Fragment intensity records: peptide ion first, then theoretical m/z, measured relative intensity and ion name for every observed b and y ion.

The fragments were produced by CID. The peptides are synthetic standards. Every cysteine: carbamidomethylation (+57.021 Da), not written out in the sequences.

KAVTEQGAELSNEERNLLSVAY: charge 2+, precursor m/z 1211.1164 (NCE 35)
352.187 1 y3+
400.255 14 b4+
439.219 4 y4+
529.298 42 b5+
552.303 13 y5+
614.812 11 b12++
654.333 18 y11++
657.357 69 b6+
665.387 20 y6+
679.333 2 b13++
714.378 24 b7+
754.391 28 y13++
779.430 15 y7+
785.415 55 b8+
821.905 25 b15++
854.431 15 y15++
878.927 41 b16++
914.458 144 b9+
935.469 324 b17++
935.531 324 y8+
946.971 15 y17++
992.011 706 b18++
1011.492 126 y18++
1027.542 222 b10+
1035.527 332 b19++
1062.016 63 y19++
1064.573 142 y9+
1085.061 999 b20++
1111.550 366 y20++
1114.574 69 b11+
1120.579 966 b21++
1193.616 222 y10+
1228.617 45 b12+
1307.659 79 y11+
1357.659 81 b13+
1394.691 205 y12+
1486.702 69 b14+
1507.775 164 y13+
1636.818 100 y14+
1642.803 31 b15+
1707.855 37 y15+
1756.846 32 b16+
1764.876 151 y16+
1869.930 39 b17+
1892.935 62 y17+
1983.014 25 b18+

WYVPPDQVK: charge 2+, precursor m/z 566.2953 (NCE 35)
245.137 1 y4++
246.181 3 y2+
293.663 1 y5++
342.190 19 y6++
350.150 395 b2+
374.240 7 y3+
391.724 14 y7++
449.218 498 b3+
473.256 3 y8++
489.267 3 y4+
546.271 7 b4+
586.320 13 y5+
643.324 1 b5+
683.372 999 y6+
758.351 10 b6+
782.441 358 y7+
886.409 2 b7+
945.504 16 y8+
985.478 13 b8+

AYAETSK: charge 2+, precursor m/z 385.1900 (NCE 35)
147.113 11 y1+
234.145 29 y2+
235.108 298 b2+
268.140 3 y5++
306.145 55 b3+
335.193 21 y3+
349.671 36 y6++
435.187 8 b4+
464.235 203 y4+
535.272 999 y5+
536.235 148 b5+
623.267 7 b6+
698.336 39 y6+

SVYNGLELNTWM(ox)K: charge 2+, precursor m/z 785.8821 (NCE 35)
294.148 48 y2+
350.171 33 b3+
404.705 2 y6++
464.214 44 b4+
469.226 1 y7++
480.228 153 y3+
521.235 32 b5+
525.768 3 y8++
554.279 20 y9++
581.275 323 y4+
611.300 39 y10++
634.320 58 b6+
692.832 999 y11++
695.318 477 y5+
742.366 12 y12++
763.362 153 b7+
808.402 470 y6+
876.446 125 b8+
937.445 647 y7+
990.489 138 b9+
1050.529 134 y8+
1091.537 124 b10+
1107.550 317 y9+
1221.593 246 y10+
1277.616 50 b11+
1384.657 95 y11+
1424.651 120 b12+

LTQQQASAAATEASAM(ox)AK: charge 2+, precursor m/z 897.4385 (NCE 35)
343.198 27 b3+
365.185 83 y3+
436.222 108 y4+
448.213 8 y9++
471.256 90 b4+
483.732 7 y10++
519.250 6 y11++
523.254 226 y5+
594.292 295 y6+
598.285 6 y13++
599.315 155 b5+
662.314 14 y14++
670.352 219 b6+
723.334 312 y7+
726.343 67 y15++
757.384 91 b7+
790.373 218 y16++
824.382 623 y8+
828.421 240 b8+
840.896 63 y17++
899.458 3 b9+
966.456 999 y10+
970.495 223 b10+
1037.493 458 y11+
1071.543 95 b11+
1124.525 907 y12+
1195.562 693 y13+
1200.585 106 b12+
1271.623 105 b13+
1323.621 326 y14+
1358.655 57 b14+
1429.692 43 b15+
1451.679 155 y15+
1576.727 58 b16+
1579.738 6 y16+
1647.764 32 b17+
1680.786 1 y17+

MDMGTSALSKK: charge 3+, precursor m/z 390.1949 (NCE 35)
138.108 1 y2++
147.113 10 y1+
238.166 10 y4++
247.075 88 b2+
273.684 8 y5++
275.208 6 y2+
317.200 19 y6++
362.240 45 y3+
378.115 64 b3+
396.235 11 y8++
435.137 5 b4+
461.755 437 y9++
475.324 37 y4+
511.736 3 b10++
519.268 999 y10++
536.184 7 b5+
546.361 24 y5+
623.216 5 b6+
633.393 8 y6+
694.253 10 b7+
734.441 1 y7+
791.462 8 y8+
807.338 1 b8+

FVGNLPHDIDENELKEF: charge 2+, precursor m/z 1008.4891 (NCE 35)
295.129 2 y2+
304.166 2 b3+
418.208 34 b4+
423.224 121 y3+
440.719 4 b8++
497.261 4 b9++
512.235 8 y8++
531.293 145 b5+
536.308 78 y4+
619.296 3 b11++
628.345 9 b6+
665.350 30 y5+
676.318 22 b12++
694.820 21 y11++
740.839 100 b13++
743.346 113 y12++
765.404 95 b7+
779.393 109 y6+
797.381 111 b14++
799.888 35 y13++
856.910 54 y14++
861.428 113 b15++
880.431 139 b8+
885.421 275 y15++
908.436 306 y7+
925.950 999 b16++
934.955 69 y16++
993.515 131 b9+
1023.463 110 y8+
1108.542 314 b10+
1136.547 146 y9+
1237.585 157 b11+
1251.574 132 y10+
1351.628 75 b12+
1388.633 58 y11+
1480.670 267 b13+
1485.686 884 y12+
1593.754 464 b14+
1598.770 52 y13+
1712.813 3 y14+
1721.849 24 b15+
1769.834 28 y15+

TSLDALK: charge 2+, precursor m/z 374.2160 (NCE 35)
147.113 25 y1+
189.087 352 b2+
223.634 1 y4++
260.197 10 y2+
280.176 13 y5++
302.171 10 b3+
323.692 14 y6++
331.234 47 y3+
417.198 32 b4+
446.261 116 y4+
488.235 4 b5+
559.345 999 y5+
601.319 21 b6+
646.377 148 y6+

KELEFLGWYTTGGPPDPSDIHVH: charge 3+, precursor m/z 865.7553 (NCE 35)
250.639 5 b4++
253.148 3 y4++
255.145 10 y2+
258.145 7 b2+
324.174 5 b5++
354.177 6 y6++
371.229 15 b3+
392.204 80 y3+
402.704 139 y7++
409.226 13 b7++
460.217 9 y8++
500.271 32 b4+
502.266 12 b8++
505.288 101 y4+
557.270 999 y10++
585.781 178 y11++
614.291 98 y12++
620.315 45 y5+
634.322 57 b10++
647.340 61 b5+
664.815 71 y13++
684.845 29 b11++
707.347 34 y6+
713.356 57 b12++
715.339 131 y14++
741.867 44 b13++
760.424 159 b6+
790.393 69 b14++
796.871 205 y15++
804.400 512 y7+
817.445 114 b7+
838.920 100 b15++
889.910 28 y16++
896.433 161 b16++
918.421 236 y17++
919.427 95 y8+
974.963 87 y18++
988.475 27 b18++
1003.525 224 b8+
1016.480 280 y9+
1045.989 113 b19++
1048.497 81 y19++
1102.531 69 b20++
1113.532 347 y10+
1166.588 150 b9+
1169.561 175 y21++
1170.554 173 y11+
1220.595 269 b22++
1227.575 131 y12+
1234.082 210 y22++
1267.636 86 b10+
1328.623 63 y13+
1368.683 72 b11+
1425.705 93 b12+
1429.671 23 y14+
1482.726 326 b13+
1592.734 4 y15+
1778.813 2 y16+
1791.859 51 b16+

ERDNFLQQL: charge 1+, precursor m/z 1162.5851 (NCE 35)
388.219 10 y3+
401.178 142 b3+
501.303 10 y4+
515.221 52 b4+
648.372 5 y5+
662.289 35 b5+
762.414 5 y6+
775.373 60 b6+
877.441 7 y7+
903.432 155 b7+
1031.490 519 b8+
1033.542 999 y8+

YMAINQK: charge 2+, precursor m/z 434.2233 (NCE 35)
147.113 4 y1+
275.171 5 y2+
287.171 1 y5++
295.111 268 b2+
352.692 7 y6++
366.148 78 b3+
389.214 81 y3+
479.232 22 b4+
502.298 111 y4+
573.336 999 y5+
593.275 4 b5+
704.376 65 y6+
721.334 4 b6+

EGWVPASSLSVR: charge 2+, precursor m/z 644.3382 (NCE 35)
187.071 11 b2+
274.187 4 y2+
360.206 1 y7++
361.219 23 y3+
373.151 182 b3+
408.732 64 y8++
458.267 34 y9++
472.219 208 b4+
474.303 24 y4+
551.306 27 y10++
561.336 28 y5+
569.272 10 b5+
579.817 12 y11++
648.367 5 y6+
719.405 17 y7+
727.341 16 b7+
814.373 4 b8+
816.457 999 y8+
915.526 92 y9+
927.457 8 b9+
1014.489 5 b10+
1101.605 6 y10+
1113.557 19 b11+
1158.627 1 y11+

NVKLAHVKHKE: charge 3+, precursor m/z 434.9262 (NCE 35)
148.060 57 y1+
207.111 8 y3++
214.119 81 b2+
228.152 21 b4++
271.158 17 y4++
276.155 95 y2+
320.692 177 y5++
332.200 105 b6++
342.214 17 b3+
381.735 74 b7++
389.222 121 y6++
413.214 264 y3+
424.741 67 y7++
445.782 48 b8++
455.298 19 b4+
481.283 378 y8++
514.312 43 b9++
526.335 48 b5+
541.309 129 y4+
545.330 999 y9++
578.359 204 b10++
594.864 183 y10++
640.378 106 y5+
663.394 89 b6+
762.462 25 b7+
777.437 12 y6+
848.474 12 y7+
890.557 14 b8+
961.558 7 y8+
1027.616 2 b9+

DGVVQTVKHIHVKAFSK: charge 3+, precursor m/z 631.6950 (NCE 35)
173.056 2 b2+
191.110 5 y3++
234.145 59 y2+
272.124 324 b3+
340.211 21 y6++
371.193 127 b4+
381.213 53 y3+
408.740 184 y7++
414.235 28 b8++
452.250 132 y4+
465.282 125 y8++
482.764 99 b9++
499.251 102 b5+
533.811 275 y9++
539.306 197 b10++
580.345 308 y5+
597.859 304 y10++
600.299 484 b6+
607.836 369 b11++
647.393 200 y11++
657.370 221 b12++
679.414 232 y6+
697.917 554 y12++
721.417 120 b13++
756.936 123 b14++
761.946 999 y13++
811.480 864 y14++
816.473 516 y7+
827.462 90 b8+
830.470 249 b15++
861.015 100 y15++
873.986 421 b16++
889.525 55 y16++
929.557 94 y8+
964.521 26 b9+
1066.616 96 y9+
1077.605 85 b10+
1194.711 27 y10+
1214.664 10 b11+
1293.779 10 y11+
1313.732 15 b12+
1394.827 4 y12+